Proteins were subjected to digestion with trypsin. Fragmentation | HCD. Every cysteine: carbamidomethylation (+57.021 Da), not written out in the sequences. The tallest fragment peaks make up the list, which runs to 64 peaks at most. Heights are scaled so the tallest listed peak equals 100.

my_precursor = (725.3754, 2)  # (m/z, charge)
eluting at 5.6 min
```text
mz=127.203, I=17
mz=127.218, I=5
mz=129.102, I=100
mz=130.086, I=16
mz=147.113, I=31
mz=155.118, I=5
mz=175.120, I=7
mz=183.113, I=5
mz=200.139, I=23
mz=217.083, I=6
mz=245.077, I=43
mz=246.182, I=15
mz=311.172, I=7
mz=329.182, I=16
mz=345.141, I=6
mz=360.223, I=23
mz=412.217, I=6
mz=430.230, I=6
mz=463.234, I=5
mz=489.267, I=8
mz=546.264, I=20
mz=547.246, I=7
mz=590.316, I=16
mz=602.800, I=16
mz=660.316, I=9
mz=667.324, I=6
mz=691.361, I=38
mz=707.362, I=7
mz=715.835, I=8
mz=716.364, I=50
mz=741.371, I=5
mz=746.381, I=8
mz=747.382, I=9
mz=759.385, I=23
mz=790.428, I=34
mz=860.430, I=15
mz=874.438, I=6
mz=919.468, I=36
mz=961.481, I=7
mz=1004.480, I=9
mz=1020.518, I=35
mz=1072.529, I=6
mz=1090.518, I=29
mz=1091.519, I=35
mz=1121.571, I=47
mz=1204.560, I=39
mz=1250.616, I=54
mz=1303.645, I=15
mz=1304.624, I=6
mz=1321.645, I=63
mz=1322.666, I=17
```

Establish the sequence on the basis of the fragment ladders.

From precursor m/z 725.3754 and charge 2+, the neutral mass comes to 1448.736 Da.

In the y series, reading runs from the C-terminus and begins at water plus a proton (19.018):
y1 147.113: +128.095 = K
y2 246.182: +99.069 = V
y3 360.223: +114.041 = N
y4 489.267: +129.044 = E
y5 590.316: +101.049 = T
y6 691.361: +101.045 = T
y7 790.428: +99.067 = V
y8 919.468: +129.040 = E
y9 1020.518: +101.050 = T
y10 1121.571: +101.053 = T
y11 1250.616: +129.045 = E
y12 1321.645: +71.029 = A
Delta (MH+ - last y): 128.10 = K

Stepping through the b ions from the N-terminus, beginning from a proton (1.007):
b2 200.139: +199.132 = a gap that fits A + K (order open)
b3 329.182: +129.043 = E
b4 430.230: +101.048 = T
b6 660.316: +230.086 = a gap that fits E + T (order open)
b7 759.385: +99.069 = V
b8 860.430: +101.045 = T
b9 961.481: +101.051 = T
b10 1090.518: +129.037 = E
b11 1204.560: +114.042 = N
b12 1303.645: +99.085 = V
From the final b ion to the whole peptide (MH+ minus water): 128.09 = K

Peptide match KAETTEVTTENVK; calc. mass 1448.736 Da.

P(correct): 99%
Assigned peaks:
m/z 129.102: y1-18
m/z 130.086: y1-17
m/z 147.113: y1
m/z 183.113: b2-17
m/z 200.139: b2
m/z 246.182: y2
m/z 311.172: b3-18
m/z 329.182: b3
m/z 345.141: int TEN
m/z 360.223: y3
m/z 412.217: b4-18
m/z 430.230: b4
m/z 489.267: y4
m/z 590.316: y5
m/z 660.316: b6
m/z 691.361: y6
m/z 716.364: precursor-18^2
m/z 741.371: b7-18
m/z 759.385: b7
m/z 790.428: y7
m/z 860.430: b8
m/z 919.468: y8
m/z 961.481: b9
m/z 1020.518: y9
m/z 1072.529: b10-18
m/z 1090.518: b10
m/z 1091.519: b10 13C
m/z 1121.571: y10
m/z 1204.560: b11
m/z 1250.616: y11
m/z 1303.645: b12
m/z 1304.624: y12-17
m/z 1321.645: y12